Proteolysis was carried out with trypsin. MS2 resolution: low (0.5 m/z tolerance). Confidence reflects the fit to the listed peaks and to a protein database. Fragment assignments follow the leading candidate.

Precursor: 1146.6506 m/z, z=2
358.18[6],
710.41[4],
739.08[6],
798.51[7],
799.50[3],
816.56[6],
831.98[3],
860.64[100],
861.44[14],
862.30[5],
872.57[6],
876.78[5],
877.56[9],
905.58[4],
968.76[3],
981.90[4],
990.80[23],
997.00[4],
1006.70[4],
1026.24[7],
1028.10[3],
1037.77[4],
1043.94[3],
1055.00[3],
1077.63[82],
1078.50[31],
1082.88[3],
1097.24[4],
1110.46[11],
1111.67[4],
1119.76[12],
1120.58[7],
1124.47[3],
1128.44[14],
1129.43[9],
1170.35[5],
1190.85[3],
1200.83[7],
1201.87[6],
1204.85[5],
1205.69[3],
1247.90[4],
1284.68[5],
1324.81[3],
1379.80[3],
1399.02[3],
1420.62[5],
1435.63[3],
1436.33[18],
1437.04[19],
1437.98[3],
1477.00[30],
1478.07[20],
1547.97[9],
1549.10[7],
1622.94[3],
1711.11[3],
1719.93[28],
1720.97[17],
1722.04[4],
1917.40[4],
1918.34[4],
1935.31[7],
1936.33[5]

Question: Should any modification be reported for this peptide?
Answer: No reportable modification.

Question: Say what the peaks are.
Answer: [(358.18, "y4"), (816.56, "b8"), (968.76, "y10"), (990.80, "y20(2+)"), (1026.24, "y21(2+)"), (1082.88, "y22(2+)"), (1324.81, "b13"), (1379.80, "y14"), (1477.00, "y15"), (1478.07, "y15+i"), (1547.97, "y16"), (1549.10, "y16+i"), (1711.11, "y17")]

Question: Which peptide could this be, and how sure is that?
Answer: QLAPATYAPPKADAVILTLPGGK
Est. probability: 99%

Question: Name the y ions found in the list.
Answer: y4, y10, y14, y15, y16, y17, y20, y21 and y22.

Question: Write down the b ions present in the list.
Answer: b8 and b13.